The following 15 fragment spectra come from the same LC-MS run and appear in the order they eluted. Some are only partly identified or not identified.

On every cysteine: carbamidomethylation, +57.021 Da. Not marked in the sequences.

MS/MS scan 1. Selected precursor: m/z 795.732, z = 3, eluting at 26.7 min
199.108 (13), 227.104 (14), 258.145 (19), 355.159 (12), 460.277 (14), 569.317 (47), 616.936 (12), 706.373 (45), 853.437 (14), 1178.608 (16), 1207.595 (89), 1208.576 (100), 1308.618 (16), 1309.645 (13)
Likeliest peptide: IRGNQHVNSATPEQTYEALEK
ID confidence: 90%
Also possible: -
PTMs: none
Chemical formula: C101H161N31O36
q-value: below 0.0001
Measured neutral mass: 2384.174 Da
Fragment ions:
460.277  y4
853.437  y7
1207.595  y10
1308.618  y11
569.317  b5
706.373  b6
1178.608  b11
258.145  y2-H2O
199.108  int TP
227.104  int PE
355.159  int PEQ

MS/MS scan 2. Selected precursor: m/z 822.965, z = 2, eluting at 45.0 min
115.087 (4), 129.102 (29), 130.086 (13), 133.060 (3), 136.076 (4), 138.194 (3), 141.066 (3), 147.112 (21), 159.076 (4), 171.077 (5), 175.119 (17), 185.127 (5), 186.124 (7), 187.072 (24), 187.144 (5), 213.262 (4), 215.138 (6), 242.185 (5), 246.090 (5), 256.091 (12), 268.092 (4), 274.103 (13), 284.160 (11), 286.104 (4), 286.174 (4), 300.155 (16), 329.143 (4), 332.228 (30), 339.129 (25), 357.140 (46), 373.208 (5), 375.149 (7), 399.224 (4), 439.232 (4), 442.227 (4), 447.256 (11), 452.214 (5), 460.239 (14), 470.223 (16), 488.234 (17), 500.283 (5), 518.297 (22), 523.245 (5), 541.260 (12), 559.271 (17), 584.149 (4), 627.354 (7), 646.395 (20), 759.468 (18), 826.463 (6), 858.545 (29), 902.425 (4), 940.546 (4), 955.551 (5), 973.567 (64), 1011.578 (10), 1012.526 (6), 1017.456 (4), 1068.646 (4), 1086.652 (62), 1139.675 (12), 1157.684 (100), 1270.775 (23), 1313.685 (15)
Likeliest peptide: ADSTLALDVLKADGKK
ID confidence: 99%
Also possible: -
PTMs: none
Chemical formula: C71H125N19O25
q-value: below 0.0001
Measured neutral mass: 1643.915 Da
Fragment ions:
147.112  y1
332.228  y3
447.256  y4
518.297  y5
646.395  y6
759.468  y7
858.545  y8
973.567  y9
1086.652  y10
1157.684  y11
1270.775  y12
187.072  b2
274.103  b3
375.149  b4
488.234  b5
559.271  b6
1313.685  b13
129.102  y1-H2O
130.086  y1-NH3
500.283  y5-H2O
955.551  y9-H2O
1068.646  y10-H2O
1139.675  y11-H2O
256.091  b3-H2O
357.140  b4-H2O
470.223  b5-H2O
541.260  b6-H2O
159.076  a2
460.239  a5
185.127  int LA
186.124  int GK
187.144  int TL-CO
215.138  int TL
242.185  int LK
286.174  int TLA
300.155  int ALD
373.208  int STLA
399.224  int ALDV

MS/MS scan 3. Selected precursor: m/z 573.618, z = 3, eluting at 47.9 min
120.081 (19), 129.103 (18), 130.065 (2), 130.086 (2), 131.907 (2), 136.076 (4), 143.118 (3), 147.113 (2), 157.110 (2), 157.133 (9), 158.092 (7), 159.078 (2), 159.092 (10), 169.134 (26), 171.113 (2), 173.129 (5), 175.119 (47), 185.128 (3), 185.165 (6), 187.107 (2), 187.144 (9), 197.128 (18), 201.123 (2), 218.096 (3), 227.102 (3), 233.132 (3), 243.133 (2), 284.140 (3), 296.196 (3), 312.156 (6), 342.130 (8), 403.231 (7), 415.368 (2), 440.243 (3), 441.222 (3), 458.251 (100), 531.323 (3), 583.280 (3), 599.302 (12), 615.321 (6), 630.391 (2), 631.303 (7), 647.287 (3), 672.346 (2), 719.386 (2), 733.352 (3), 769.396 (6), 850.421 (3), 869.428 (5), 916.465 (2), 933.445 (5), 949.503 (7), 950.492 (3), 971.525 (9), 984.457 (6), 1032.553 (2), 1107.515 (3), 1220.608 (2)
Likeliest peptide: M(+15.99)IDRDRFPVDPWR
ID confidence: 99%
Also possible: -
PTMs: oxidation on M1
Chemical formula: C76H115N23O21S
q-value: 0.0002
Measured neutral mass: 1717.832 Da
Fragment ions:
175.119  y1
458.251  y3
672.346  y5
769.396  y6
916.465  y7
647.287  b5
631.303  b10²⁺
157.110  y1-H2O
158.092  y1-NH3
440.243  y3-H2O
441.222  y3-NH3
197.128  b2-CH4SO
312.156  b3-CH4SO
583.280  b5-CH4SO
233.132  a2
284.140  int PW
120.081  imm F
159.092  imm W

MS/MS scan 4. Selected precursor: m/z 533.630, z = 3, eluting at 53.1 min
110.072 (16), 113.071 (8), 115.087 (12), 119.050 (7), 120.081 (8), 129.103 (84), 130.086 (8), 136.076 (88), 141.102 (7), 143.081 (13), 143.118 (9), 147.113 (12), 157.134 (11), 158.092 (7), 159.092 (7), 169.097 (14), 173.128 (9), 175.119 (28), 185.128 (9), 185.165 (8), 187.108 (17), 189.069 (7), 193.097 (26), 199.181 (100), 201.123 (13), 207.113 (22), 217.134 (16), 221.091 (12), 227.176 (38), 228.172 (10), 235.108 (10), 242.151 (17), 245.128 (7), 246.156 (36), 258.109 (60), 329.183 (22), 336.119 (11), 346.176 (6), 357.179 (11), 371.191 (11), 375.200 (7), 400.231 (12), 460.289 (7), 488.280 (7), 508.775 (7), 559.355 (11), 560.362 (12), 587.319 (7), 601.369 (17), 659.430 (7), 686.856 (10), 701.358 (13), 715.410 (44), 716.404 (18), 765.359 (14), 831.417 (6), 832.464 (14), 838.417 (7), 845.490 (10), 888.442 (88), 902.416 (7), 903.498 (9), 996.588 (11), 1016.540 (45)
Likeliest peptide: ILAADVKGDDLLEAR
ID confidence: 99%
Also possible: -
PTMs: none
Chemical formula: C69H119N19O24
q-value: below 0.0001
Measured neutral mass: 1597.868 Da
Fragment ions:
175.119  y1
246.156  y2
375.200  y3
488.280  y4
601.369  y5
716.404  y6
831.417  y7
888.442  y8
1016.540  y9
508.775  y9²⁺
686.856  y13²⁺
227.176  b2
158.092  y1-NH3
199.181  a2
258.109  int AAD
357.179  int AADV
371.191  int LAAD

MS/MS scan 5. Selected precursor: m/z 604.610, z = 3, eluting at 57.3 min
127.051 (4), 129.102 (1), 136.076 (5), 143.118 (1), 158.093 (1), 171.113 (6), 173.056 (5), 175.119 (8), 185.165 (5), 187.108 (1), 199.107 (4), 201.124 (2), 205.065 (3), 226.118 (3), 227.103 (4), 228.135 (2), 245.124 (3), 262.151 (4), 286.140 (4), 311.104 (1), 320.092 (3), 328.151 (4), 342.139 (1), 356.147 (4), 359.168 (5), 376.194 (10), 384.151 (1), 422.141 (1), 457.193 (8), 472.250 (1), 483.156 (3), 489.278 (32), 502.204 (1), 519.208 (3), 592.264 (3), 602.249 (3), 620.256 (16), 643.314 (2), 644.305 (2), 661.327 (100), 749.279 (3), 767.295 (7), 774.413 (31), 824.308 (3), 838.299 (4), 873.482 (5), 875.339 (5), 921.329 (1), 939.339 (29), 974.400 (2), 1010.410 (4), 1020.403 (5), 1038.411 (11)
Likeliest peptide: TPEEYM(+15.99)GDVIGDLNSR
ID confidence: 99%
Also possible: -
PTMs: oxidation on M6
Chemical formula: C75H118N20O30S
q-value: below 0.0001
Measured neutral mass: 1810.808 Da
Fragment ions:
175.119  y1
262.151  y2
376.194  y3
489.278  y4
661.327  y6
774.413  y7
873.482  y8
199.107  b2
328.151  b3
457.193  b4
620.256  b5
767.295  b6
824.308  b7
939.339  b8
1038.411  b9
158.093  y1-NH3
245.124  y2-NH3
359.168  y3-NH3
472.250  y4-NH3
643.314  y6-H2O
644.305  y6-NH3
602.249  b5-H2O
749.279  b6-H2O
875.339  b8-CH4SO
921.329  b8-H2O
1020.403  b9-H2O
171.113  a2
592.264  a5
1010.410  a9
173.056  int GD
205.065  int M(+15.99)G
227.103  int PE
228.135  int LN
286.140  int IGD
311.104  int YM(+15.99)
320.092  int M(+15.99)GD
356.147  int PEE
483.156  int YM(+15.99)GD
519.208  int PEEY
136.076  imm Y

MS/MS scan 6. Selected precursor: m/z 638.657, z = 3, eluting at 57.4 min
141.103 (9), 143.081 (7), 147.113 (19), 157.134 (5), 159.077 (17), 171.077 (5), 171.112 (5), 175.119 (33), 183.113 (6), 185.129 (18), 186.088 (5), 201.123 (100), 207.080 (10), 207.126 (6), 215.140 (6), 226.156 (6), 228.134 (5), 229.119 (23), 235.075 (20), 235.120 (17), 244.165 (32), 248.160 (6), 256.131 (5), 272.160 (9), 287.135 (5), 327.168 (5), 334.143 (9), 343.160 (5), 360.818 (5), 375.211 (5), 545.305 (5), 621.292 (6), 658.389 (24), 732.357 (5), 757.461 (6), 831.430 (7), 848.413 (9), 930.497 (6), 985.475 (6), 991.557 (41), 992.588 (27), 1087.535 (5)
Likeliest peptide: M(+15.99)SVGM(+15.99)QSAVPHVLAALDR
ID confidence: 90%
Also possible: -
PTMs: oxidation on M1 and oxidation on M5
Chemical formula: C80H136N24O26S2
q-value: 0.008
Measured neutral mass: 1912.949 Da
Fragment ions:
175.119  y1
545.305  y5
658.389  y6
757.461  y7
235.075  b2
334.143  b3
171.077  b2-CH4SO
327.168  b4-CH4SO
207.080  a2
287.135  int QSA

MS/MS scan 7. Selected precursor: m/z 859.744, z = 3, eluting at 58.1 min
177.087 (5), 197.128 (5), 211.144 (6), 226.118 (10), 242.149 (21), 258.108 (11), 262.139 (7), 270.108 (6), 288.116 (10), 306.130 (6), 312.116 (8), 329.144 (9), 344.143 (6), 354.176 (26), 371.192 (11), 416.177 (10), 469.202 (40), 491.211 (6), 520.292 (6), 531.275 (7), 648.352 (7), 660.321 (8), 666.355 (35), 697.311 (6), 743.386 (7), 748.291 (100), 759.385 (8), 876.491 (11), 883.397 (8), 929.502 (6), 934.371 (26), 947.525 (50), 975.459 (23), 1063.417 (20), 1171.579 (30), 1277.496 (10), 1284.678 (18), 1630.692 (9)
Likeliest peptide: TVHTVGAPLAPGAQDVEWPCNDDK
ID confidence: 90%
Also possible: -
PTMs: only the fixed ones
Chemical formula: C111H169N31O38S
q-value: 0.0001
Measured neutral mass: 2576.210 Da
Fragment ions:
262.139  y2
491.211  y4
748.291  y6
934.371  y7
1063.417  y8
1277.496  y10
1630.692  y14
666.355  b7
876.491  b9
947.525  b10
520.292  b5-H2O
648.352  b7-H2O
211.144  int PL
226.118  int GAP
344.143  int DVE
354.176  int PGAQ
469.202  int PGAQD
Likely also present: SSKIDEVTDPVLQEAS (2+), giving y2 177.087, y3 306.130, b5 531.275, b6 660.321, y7 743.386, b7 759.385, b9 975.459, b11 1171.579

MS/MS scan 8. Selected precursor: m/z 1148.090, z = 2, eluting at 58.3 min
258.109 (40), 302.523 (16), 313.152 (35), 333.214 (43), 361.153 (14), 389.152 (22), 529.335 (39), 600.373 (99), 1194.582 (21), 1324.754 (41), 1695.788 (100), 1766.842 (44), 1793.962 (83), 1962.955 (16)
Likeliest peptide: AEGMLPEQDGSRVPLDAPVSVK
ID confidence: 90%
Also possible: -
PTMs: none
Chemical formula: C98H163N27O34S
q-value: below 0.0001
Measured neutral mass: 2294.165 Da
Fragment ions:
333.214  y3
529.335  y5
600.373  y6
1324.754  y13
1793.962  y17
258.109  b3
389.152  b4
1695.788  b16
1766.842  b17
1962.955  b19
361.153  a4

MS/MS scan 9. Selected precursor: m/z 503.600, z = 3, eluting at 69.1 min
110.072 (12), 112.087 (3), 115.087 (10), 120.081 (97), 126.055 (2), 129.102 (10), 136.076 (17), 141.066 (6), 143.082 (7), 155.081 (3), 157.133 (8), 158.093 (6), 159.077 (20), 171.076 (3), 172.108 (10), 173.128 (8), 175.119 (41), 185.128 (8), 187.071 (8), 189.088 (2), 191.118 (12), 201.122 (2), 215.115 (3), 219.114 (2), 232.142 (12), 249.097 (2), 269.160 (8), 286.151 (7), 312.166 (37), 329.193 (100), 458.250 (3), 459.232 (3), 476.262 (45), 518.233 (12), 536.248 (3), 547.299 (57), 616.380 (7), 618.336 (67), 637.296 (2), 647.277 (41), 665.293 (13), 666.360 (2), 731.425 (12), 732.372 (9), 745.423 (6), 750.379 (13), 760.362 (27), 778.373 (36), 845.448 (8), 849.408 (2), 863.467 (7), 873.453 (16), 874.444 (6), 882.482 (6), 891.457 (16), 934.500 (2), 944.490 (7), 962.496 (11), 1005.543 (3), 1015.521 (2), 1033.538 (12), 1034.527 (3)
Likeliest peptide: ESYRELLAAFPGR
ID confidence: 99%
Also possible: -
PTMs: none
Chemical formula: C68H105N19O20
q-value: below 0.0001
Measured neutral mass: 1507.778 Da
Fragment ions:
175.119  y1
232.142  y2
329.193  y3
476.262  y4
547.299  y5
618.336  y6
731.425  y7
536.248  b4
665.293  b5
778.373  b6
891.457  b7
962.496  b8
1033.538  b9
158.093  y1-NH3
215.115  y2-NH3
312.166  y3-NH3
458.250  y4-H2O
459.232  y4-NH3
518.233  b4-H2O
647.277  b5-H2O
760.362  b6-H2O
873.453  b7-H2O
944.490  b8-H2O
1015.521  b9-H2O
189.088  a2
637.296  a5
750.379  a6
863.467  a7
934.500  a8
1005.543  a9
115.087  int AA-CO
143.082  int AA
155.081  int PG
157.133  int LA-CO
185.128  int LA
191.118  int AF-CO
219.114  int AF
286.151  int RE
112.087  imm R-NH3
120.081  imm F
136.076  imm Y

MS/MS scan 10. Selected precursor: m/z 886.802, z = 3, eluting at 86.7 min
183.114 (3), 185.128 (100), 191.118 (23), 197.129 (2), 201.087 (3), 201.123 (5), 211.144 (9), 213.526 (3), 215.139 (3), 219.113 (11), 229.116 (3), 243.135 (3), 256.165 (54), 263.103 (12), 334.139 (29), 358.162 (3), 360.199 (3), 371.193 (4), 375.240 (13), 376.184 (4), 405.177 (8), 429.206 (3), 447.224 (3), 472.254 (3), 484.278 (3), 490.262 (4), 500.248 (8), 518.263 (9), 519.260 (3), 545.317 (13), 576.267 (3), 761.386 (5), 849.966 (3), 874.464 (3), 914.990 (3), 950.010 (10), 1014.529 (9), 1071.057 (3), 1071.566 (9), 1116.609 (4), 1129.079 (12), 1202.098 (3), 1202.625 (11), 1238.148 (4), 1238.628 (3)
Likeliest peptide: LAAFDLEAEAENLRLQISEGKGQR
ID confidence: 90%
Also possible: -
PTMs: none
Chemical formula: C114H188N34O39
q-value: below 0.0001
Measured neutral mass: 2657.384 Da
Fragment ions:
360.199  y3
545.317  y5
761.386  y7
874.464  y8
849.966  y15²⁺
950.010  y17²⁺
1014.529  y18²⁺
1071.057  y19²⁺
1202.098  y21²⁺
185.128  b2
256.165  b3
518.263  b5
500.248  b5-H2O
490.262  a5
183.114  int IS-H2O
191.118  int AF-CO
201.087  int EA
201.123  int IS
215.139  int LE-CO
219.113  int AF
229.116  int DL
243.135  int LE
263.103  int FD
334.139  int AFD
358.162  int DLE
376.184  int FDL
405.177  int AAFD
447.224  int AFDL

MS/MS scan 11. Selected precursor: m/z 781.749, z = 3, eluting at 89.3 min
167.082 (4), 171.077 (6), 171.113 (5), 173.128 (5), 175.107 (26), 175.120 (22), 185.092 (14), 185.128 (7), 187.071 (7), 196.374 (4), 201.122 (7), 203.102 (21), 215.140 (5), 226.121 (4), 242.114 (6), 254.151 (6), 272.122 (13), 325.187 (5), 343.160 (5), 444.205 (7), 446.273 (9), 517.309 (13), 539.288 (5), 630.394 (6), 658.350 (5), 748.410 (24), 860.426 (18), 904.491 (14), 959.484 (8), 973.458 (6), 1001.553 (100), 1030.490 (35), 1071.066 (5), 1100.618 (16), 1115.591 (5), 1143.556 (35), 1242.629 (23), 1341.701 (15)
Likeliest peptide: TTSTALLTDRYELTM(+15.99)LAASLR
ID confidence: 90%
Also possible: -
PTMs: oxidation on M15
Chemical formula: C100H171N27O35S
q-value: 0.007
Measured neutral mass: 2342.225 Da
Fragment ions:
175.120  y1
446.273  y4
517.309  y5
630.394  y6
1071.066  y19²⁺
203.102  b2
185.092  b2-H2O
272.122  b3-H2O
444.205  b5-H2O
175.107  a2
Likely also present: DRTTALEADGLVVPGVGAFQAVR (3+), giving b6 658.350, y7 748.410, b9 973.458, y10 1001.553, y11 1100.618, b11 1143.556, b12 1242.629, b13 1341.701

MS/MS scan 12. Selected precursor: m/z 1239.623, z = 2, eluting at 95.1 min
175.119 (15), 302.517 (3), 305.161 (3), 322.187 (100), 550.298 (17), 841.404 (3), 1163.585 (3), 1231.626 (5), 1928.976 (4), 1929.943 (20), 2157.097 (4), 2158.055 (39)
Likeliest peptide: NIERGEAYQALAPTLWDIDFR
ID confidence: 60%
Also possible: none of these (40%)
Measured neutral mass: 2477.231 Da
Fragment ions:
175.119  y1
322.187  y2
550.298  y4
305.161  y2-NH3

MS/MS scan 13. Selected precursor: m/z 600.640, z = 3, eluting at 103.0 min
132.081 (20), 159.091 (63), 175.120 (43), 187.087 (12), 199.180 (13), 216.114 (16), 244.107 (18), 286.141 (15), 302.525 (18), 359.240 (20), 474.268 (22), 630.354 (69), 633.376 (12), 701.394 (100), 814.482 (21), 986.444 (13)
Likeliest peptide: GWWEEGQLIAGVDAIR
ID confidence: 90%
Also possible: -
PTMs: none
Chemical formula: C82H122N22O24
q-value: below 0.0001
Measured neutral mass: 1798.898 Da
Fragment ions:
175.120  y1
359.240  y3
474.268  y4
630.354  y6
701.394  y7
814.482  y8
244.107  b2
986.444  b8
216.114  a2
286.141  int VDA
159.091  imm W

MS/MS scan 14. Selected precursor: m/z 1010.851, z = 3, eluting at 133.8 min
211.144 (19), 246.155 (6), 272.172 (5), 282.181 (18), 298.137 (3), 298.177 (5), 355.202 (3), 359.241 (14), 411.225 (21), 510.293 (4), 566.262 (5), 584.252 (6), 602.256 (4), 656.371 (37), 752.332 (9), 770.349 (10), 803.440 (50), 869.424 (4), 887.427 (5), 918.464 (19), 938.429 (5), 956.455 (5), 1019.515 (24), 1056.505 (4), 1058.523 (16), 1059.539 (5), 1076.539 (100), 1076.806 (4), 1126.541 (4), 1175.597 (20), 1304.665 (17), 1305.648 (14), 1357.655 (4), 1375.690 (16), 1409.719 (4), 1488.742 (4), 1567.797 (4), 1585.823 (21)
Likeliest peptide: AADGTWSVVSVALTSPIAEVGTDFPAELAR
ID confidence: 90%
Also possible: -
PTMs: none
Chemical formula: C135H212N34O45
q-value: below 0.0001
Measured neutral mass: 3029.531 Da
Fragment ions:
246.155  y2
359.241  y3
656.371  y6
803.440  y7
918.464  y8
1019.515  y9
1076.539  y10
1175.597  y11
1304.665  y12
1375.690  y13
1488.742  y14
1585.823  y15
602.256  b6
887.427  b9
1058.523  y10-H2O
1357.655  y13-H2O
1567.797  y15-H2O
584.252  b6-H2O
770.349  b8-H2O
869.424  b9-H2O
956.455  b10-H2O
1126.541  b12-H2O
211.144  int PI
282.181  int PIA
298.137  int PAE
298.177  int SPI
411.225  int PIAE
510.293  int PIAEV

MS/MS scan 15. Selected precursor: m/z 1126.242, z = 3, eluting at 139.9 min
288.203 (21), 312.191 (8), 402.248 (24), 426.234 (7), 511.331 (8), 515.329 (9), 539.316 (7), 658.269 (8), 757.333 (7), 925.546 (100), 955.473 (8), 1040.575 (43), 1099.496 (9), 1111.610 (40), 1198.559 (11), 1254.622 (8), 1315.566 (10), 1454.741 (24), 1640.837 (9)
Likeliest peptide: NLDDAEVEQLAPLTNLSVDDLADPEALLGAVR
ID confidence: 90%
Also possible: -
PTMs: none
Chemical formula: C145H238N38O54
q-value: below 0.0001
Measured neutral mass: 3375.704 Da
Fragment ions:
402.248  y4
515.329  y5
925.546  y9
1040.575  y10
1111.610  y11
1454.741  y14
1640.837  y16
658.269  b6
757.333  b7
1198.559  b11
312.191  int PLT
426.234  int PLTN
539.316  int PLTNL

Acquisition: Organism: Microbacterium sp. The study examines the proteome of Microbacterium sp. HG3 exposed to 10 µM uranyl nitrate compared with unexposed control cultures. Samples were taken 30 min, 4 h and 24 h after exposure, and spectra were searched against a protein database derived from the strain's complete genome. Sample details: strain: HG3. Digestion protease: trypsin. For these measurements the instrument was Q Exactive HF.